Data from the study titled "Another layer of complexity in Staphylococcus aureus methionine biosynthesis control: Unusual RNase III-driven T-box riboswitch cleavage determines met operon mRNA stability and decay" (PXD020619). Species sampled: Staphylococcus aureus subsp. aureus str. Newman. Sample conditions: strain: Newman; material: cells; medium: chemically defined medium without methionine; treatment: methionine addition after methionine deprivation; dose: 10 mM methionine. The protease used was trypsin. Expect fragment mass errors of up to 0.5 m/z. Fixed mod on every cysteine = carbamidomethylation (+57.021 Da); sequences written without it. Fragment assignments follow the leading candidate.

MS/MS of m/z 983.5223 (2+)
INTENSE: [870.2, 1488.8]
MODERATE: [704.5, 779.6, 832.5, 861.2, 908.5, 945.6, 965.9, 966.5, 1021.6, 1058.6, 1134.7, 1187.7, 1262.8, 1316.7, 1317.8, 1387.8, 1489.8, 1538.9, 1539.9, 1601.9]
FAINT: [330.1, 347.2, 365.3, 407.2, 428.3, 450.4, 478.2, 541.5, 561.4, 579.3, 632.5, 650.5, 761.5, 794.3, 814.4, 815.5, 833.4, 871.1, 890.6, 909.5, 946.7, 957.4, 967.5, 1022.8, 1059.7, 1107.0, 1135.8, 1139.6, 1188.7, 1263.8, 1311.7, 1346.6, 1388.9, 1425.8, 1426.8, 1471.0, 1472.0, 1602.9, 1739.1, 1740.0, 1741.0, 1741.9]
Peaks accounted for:
428.3,y4
541.5,y5 +I
704.5,y6 +Y
832.5,y7 +Q
945.6,y8 +I
1058.6,y9 +I
1187.7,y10 +E
1316.7,y11 +E
1387.8,y12 +A
1488.8,y13 +T
1601.9,y14 +L
1739.1,y15 +H
870.2,y15^2
365.3,b3 +VQH
478.2,b4 +L
579.3,b5 +T
650.5,b6 +A
779.6,b7 +E
908.5,b8 +E
1021.6,b9 +I
1134.7,b10 +I
1262.8,b11 +Q
1425.8,b12 +Y
1538.9,b13 +I
1741.0,b15 +SD
814.4,y7-18
815.5,y7-17
861.2,y15-18^2
347.2,b3-18
561.4,b5-18
632.5,b6-18
761.5,b7-18
890.6,b8-18
450.4,a4
833.4,y7 13C
909.5,b8 13C
946.7,y8 13C
1022.8,b9 13C
1059.7,y9 13C
1135.8,b10 13C
1188.7,y10 13C
1263.8,b11 13C
1317.8,y11 13C
1388.9,y12 13C
1426.8,b12 13C
1489.8,y13 13C
1539.9,b13 13C
1602.9,y14 13C
1740.0,y15 13C
1741.9,b15 13C
Best hit: VQHLTAEEIIQYISDAK(+8)
How sure: 99%
Mods: a heavy SILAC label on K17 | Intensity explained: 91% | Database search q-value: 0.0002 | Protein match: 2,3,4,5-tetrahydropyridine-2,6-dicarboxylate N-acetyltransferase (dapH, A6QGU8)